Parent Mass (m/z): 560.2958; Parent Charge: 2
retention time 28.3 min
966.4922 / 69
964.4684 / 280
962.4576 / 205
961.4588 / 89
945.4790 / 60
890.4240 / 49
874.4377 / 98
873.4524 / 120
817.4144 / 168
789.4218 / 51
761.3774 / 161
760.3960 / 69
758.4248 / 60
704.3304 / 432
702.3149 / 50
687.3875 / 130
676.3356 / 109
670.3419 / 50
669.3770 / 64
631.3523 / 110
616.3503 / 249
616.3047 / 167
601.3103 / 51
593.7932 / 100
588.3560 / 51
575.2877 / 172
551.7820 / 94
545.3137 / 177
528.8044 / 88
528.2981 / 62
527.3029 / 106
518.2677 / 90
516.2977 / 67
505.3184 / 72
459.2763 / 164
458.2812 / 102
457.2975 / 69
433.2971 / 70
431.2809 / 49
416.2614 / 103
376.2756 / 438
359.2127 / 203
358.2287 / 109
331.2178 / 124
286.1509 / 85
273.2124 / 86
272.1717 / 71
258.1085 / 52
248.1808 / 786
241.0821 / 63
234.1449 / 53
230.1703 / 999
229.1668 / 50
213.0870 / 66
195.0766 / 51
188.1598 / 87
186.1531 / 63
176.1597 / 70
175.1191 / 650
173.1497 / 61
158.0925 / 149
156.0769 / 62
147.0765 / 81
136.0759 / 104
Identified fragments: 175.1191 (y(1)) | 416.2614 (y(3)) | 761.3774 (y(6)) | 359.2127 (b(1)) | 575.2877 (b(3)) | 704.3304 (b(4)) | 817.4144 (b(5)) | 945.4790 (b(6)) | 158.0925 (y(1)-NH3) | 286.1509 (y(2)-NH3) | 331.2178 (a(1)) | 676.3356 (a(4)) | 789.4218 (a(5)) | 551.7820 (parent-NH3++) | 230.1703 (tag ion)
Peptide: [+229.1629]-ESEELQR (confidence 90%)
Modifications: a TMT 6/10/11-plex tag on the N-terminus
Chemical formula: C43[13C]4H79N12[15N]O18
Source protein: Eukaryotic translation initiation factor 3 subunit A (eIF3a, Q9VN25)

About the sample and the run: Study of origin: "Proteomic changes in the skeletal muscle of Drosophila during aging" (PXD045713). The sample comes from Drosophila melanogaster. Sample conditions: run type: fraction series; strain: w1118; material: thorax (skeletal muscle), male; mixed conditions: age 1 week and 8 weeks; fraction: 13. Proteolysis: trypsin. MS instrument: Orbitrap Fusion | fragmentation: HCD.